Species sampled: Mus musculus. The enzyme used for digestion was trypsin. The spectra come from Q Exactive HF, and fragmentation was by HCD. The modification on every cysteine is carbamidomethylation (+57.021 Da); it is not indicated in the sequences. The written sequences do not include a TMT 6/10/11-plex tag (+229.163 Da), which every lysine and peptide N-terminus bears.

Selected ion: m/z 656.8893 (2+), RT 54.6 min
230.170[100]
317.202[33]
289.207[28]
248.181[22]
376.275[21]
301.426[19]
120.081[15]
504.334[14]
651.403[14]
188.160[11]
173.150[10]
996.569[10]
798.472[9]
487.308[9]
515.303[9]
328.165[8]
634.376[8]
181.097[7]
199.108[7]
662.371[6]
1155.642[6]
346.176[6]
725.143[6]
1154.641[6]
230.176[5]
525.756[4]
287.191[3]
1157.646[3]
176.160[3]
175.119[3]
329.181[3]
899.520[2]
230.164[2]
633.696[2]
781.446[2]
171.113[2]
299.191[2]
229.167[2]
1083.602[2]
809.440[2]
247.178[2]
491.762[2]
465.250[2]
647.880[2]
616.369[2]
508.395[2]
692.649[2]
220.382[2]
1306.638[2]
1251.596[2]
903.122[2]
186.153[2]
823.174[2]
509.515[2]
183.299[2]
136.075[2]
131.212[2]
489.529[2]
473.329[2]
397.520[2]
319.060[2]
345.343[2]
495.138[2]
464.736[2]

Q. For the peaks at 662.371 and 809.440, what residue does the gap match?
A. A gap of 147.069 fits phenylalanine (F), residue mass 147.068.

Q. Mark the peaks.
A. immonium F at 120.081, whole tag at 230.170, a1+ at 289.207, b1+ at 317.202, internal PTF-H2O at 328.165, internal PTF at 346.176, y1+ at 376.275, a3+ at 487.308, y2+ at 504.334, b3+ at 515.303, y3-NH3+ at 634.376, parent-H2O++ at 647.880, y3+ at 651.403, b4+ at 662.371, y4-NH3+ at 781.446, y4+ at 798.472, b5+ at 809.440, y5+ at 899.520, y6+ at 996.569

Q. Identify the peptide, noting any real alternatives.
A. SPTFFQK, very strong

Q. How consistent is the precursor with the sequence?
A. m/z (calc) = 656.8869; error = +3.6 ppm.